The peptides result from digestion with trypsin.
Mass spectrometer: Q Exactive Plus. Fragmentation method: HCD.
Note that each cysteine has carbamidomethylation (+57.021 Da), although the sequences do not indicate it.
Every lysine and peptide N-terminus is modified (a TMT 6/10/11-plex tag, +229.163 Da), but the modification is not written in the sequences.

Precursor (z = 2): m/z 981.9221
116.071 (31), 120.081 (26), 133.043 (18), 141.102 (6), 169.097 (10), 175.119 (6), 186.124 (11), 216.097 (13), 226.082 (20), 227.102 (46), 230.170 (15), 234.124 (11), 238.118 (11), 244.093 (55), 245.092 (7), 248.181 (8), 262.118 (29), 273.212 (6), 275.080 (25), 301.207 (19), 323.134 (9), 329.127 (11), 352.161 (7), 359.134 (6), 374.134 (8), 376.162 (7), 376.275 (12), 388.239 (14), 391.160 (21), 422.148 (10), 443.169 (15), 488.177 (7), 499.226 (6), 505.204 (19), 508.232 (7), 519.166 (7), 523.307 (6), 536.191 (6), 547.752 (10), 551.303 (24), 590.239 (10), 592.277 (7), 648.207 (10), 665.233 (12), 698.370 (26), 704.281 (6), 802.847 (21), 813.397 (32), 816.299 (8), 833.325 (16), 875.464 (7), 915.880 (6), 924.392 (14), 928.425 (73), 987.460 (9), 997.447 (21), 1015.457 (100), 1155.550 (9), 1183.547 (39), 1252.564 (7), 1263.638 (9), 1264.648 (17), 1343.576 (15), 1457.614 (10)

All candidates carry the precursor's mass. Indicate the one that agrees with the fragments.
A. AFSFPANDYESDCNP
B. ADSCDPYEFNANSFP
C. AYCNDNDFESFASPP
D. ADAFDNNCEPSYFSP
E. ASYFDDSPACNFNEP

E = ASYFDDSPACNFNEP. Totals of matched b and y ions: 2 for A, 2 for B, 2 for C, 2 for D and 11 for E.

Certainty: near certain
Fragment annotation: 1015.46: b7, 928.43: b6, 244.09: int NE, 227.10: y2-H2O, 1183.55: b9, 813.40: b5, 116.07: y1, 262.12: int NF, 120.08: imm F, 698.37: b4, 275.08: int CN, 551.30: b3, 997.45: b7-H2O, 391.16: int FNE, 226.08: int NE-H2O, 301.21: b1, 505.20: int NFNE, 133.04: imm C(cam), 833.33: y7-H2O, 230.17: intact tag, 443.17: int PACN, 1343.58: b10, 388.24: b2, 216.10: int NE-CO, 234.12: int NF-CO, 329.13: int PAC, 590.24: int PACNF, 1457.61: b11, 169.10: int PA, 422.15: int CNF, 1155.55: a9, 987.46: a7, 376.16: int NFN, 523.31: a3, 704.28: int PACNFN, 141.10: int PA-CO, 536.19: int CNFN, 273.21: a1